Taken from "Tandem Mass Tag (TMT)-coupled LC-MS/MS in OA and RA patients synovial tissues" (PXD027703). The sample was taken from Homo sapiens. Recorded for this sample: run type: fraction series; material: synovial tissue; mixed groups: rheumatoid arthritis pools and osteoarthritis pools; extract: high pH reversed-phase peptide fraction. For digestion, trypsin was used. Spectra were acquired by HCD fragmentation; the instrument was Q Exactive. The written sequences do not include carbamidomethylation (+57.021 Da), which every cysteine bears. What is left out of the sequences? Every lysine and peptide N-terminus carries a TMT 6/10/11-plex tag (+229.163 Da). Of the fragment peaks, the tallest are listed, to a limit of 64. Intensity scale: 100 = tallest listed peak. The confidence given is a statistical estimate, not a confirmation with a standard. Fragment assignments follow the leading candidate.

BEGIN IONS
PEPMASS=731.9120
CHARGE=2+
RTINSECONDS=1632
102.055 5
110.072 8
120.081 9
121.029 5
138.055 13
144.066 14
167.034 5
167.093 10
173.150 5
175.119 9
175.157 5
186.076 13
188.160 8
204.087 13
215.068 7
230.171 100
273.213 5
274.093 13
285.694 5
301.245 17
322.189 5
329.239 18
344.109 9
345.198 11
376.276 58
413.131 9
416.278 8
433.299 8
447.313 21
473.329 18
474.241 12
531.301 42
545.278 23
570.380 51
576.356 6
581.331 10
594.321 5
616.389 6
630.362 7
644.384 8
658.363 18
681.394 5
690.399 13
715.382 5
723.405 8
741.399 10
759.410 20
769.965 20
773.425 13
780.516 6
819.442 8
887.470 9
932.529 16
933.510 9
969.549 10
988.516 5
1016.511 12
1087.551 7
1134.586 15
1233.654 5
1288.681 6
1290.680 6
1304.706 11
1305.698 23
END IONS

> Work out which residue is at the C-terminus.
It is lysine (K).

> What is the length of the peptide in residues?
Its length is 9 residues.

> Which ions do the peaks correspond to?
102.055 = immonium E, 230.171 = tag ion, 301.245 = a1, 329.239 = b1, 376.276 = y1, 447.313 = y2, 531.301 = b3, 576.356 = y3, 616.389 = a4, 644.384 = b4, 690.399 = y4, 723.405 = parent-NH3^2+, 773.425 = b5, 819.442 = y5, 887.470 = b6, 932.529 = y6, 988.516 = a7, 1016.511 = b7, 1087.551 = b8, 1134.586 = y8

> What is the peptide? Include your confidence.
VSDLENEAK 99%

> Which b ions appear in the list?
b1, b3, b4, b5, b6, b7 and b8.

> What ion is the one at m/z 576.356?
The peak at m/z 576.356 comes from y3, that is, the last 3 residues (EAK), charge 1+.

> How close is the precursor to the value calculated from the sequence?
The calculated m/z equals 731.9113; accordingly, the error equals +0.9 ppm.

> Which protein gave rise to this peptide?
Laminin subunit gamma-1 (LAMC1, P11047), residues 1558 to 1566.